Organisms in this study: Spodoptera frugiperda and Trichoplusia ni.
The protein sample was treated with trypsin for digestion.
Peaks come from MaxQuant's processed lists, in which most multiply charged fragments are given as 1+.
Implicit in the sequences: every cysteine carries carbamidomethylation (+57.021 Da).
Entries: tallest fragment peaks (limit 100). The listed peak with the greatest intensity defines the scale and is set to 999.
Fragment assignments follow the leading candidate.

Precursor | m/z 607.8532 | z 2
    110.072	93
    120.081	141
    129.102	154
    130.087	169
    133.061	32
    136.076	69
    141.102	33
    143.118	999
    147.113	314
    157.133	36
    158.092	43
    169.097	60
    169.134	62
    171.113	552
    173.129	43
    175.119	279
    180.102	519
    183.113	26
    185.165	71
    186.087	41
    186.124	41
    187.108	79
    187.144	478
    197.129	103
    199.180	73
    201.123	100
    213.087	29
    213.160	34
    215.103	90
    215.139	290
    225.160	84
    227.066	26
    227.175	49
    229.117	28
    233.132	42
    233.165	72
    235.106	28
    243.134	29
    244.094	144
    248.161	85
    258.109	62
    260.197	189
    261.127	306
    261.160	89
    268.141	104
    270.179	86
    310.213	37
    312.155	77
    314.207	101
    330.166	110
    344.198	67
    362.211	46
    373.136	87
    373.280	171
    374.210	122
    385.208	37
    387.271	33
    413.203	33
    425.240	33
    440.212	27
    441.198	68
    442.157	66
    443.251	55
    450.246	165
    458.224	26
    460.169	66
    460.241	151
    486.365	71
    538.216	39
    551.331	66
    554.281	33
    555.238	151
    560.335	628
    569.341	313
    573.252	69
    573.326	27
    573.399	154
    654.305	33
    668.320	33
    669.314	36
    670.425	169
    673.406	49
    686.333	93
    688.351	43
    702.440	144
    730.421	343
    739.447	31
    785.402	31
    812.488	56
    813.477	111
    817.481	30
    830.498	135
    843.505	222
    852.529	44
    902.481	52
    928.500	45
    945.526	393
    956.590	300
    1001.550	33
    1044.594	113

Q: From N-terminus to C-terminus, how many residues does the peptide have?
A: Number of residues: 11.

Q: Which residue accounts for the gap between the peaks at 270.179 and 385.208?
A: With a residue mass of 115.027, aspartate (D) matches the gap of 115.029.

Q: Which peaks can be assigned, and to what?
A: y1 at 147.113, y2 at 260.197, y3 at 373.280, y4 at 486.365, y5 at 573.399, y6 at 702.440, y7 at 830.498, y8 at 945.526, y9 at 1044.594, b2 at 171.113, b3 at 270.179, b4 at 385.208, y1-H2O at 129.102, y1-NH3 at 130.087, y7-H2O at 812.488, y7-NH3 at 813.477, y8-NH3 at 928.500, a2 at 143.118, int. ESL-H2O at 312.155, int. SLL at 314.207, int. ESL at 330.166, int. DQE at 373.136, int. ESLL at 443.251, int. QESL at 458.224, int. DQES at 460.169

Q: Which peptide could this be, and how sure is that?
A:
1. GLVDQESLLIK	confident, 99%